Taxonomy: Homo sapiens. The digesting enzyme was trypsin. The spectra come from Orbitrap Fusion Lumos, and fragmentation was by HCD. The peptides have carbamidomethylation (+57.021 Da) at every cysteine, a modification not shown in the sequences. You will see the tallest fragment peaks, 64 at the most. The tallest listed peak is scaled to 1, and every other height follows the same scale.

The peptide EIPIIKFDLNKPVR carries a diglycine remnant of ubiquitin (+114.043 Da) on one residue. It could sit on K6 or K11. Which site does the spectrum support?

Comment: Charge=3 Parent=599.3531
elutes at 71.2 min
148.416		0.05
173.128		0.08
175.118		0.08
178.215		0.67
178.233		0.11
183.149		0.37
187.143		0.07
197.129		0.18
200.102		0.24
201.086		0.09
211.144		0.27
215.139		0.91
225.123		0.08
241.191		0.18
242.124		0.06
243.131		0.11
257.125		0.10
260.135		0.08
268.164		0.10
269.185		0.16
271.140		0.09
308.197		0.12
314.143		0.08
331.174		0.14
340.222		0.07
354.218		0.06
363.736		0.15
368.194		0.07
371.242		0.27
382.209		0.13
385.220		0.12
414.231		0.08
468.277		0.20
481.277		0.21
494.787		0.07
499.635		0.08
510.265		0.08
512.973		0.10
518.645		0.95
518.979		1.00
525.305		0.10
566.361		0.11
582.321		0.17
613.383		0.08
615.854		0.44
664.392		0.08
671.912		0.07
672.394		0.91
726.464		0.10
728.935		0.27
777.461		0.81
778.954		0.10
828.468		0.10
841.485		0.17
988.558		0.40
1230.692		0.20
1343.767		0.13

With the modification on K6 there is a fit to y6++ at 363.736, y7 at 841.485 and y8 at 988.558; with it on K11 there is not. K6 is the modified position, so the peptide reads EIPIIK(+114.04)FDLNKPVR.

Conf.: 99%
Peak assignments: y1 (175.118), y3 (371.242), y5 (613.383), y6 (726.464), y6++ (363.736), y7 (841.485), y8 (988.558), y8++ (494.787), y9 (1230.692), y9++ (615.854), y10 (1343.767), y10++ (672.394), y11++ (728.935), y12++ (777.461), y12+++ (518.645), b2 (243.131), b5 (566.361), y3-NH3 (354.218), b2-H2O (225.123), a2 (215.139), int IP-CO (183.149), int PV (197.129), int IP (211.144), int PIIK(+114.04)FD (828.468), y12+++ iso1 (518.979)